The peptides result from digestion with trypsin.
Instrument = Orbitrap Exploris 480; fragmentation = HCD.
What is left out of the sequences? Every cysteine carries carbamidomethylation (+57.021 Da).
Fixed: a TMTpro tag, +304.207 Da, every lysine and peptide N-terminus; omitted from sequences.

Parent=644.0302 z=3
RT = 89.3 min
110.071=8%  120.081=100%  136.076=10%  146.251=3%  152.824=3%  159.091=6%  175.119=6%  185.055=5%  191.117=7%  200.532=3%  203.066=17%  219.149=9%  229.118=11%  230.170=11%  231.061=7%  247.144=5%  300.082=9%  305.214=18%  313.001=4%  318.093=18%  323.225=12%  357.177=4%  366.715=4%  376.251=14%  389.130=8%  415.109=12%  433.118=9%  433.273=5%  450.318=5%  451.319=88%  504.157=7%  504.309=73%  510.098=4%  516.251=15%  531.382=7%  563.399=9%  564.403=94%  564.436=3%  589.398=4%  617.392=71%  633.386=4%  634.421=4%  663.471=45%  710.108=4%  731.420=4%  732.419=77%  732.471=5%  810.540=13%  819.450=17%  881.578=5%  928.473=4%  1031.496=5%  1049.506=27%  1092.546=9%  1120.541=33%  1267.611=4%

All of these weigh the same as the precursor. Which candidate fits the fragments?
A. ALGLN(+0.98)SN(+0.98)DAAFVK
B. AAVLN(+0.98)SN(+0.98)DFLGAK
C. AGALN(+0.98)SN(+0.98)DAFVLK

C (AGALN(+0.98)SN(+0.98)DAFVLK). Per candidate, the matched b and y ions number 2 for A, 2 for B and 14 for C.

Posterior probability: 99%
What each peak is: 451.319 = y(1), 564.403 = y(2), 663.471 = y(3), 810.540 = y(4), 881.578 = y(5), 376.251 = b(1), 433.273 = b(2), 504.309 = b(3), 617.392 = b(4), 732.419 = b(5), 819.450 = b(6), 1049.506 = b(8), 1120.541 = b(9), 1267.611 = b(10), 1031.496 = b(8)-H2O, 589.398 = a(4), 1092.546 = a(9), 185.055 = internal-N(+0.98)S-H2O, 203.066 = internal-N(+0.98)S, 219.149 = internal-FV-CO, 229.118 = internal-LN(+0.98), 231.061 = internal-N(+0.98)D, 247.144 = internal-FV, 300.082 = internal-N(+0.98)SN(+0.98)-H2O, 318.093 = internal-N(+0.98)SN(+0.98), 357.177 = internal-GALN(+0.98), 389.130 = internal-SN(+0.98)DA, 433.118 = internal-N(+0.98)SN(+0.98)D, 120.081 = immonium F, 305.214 = cleaved tag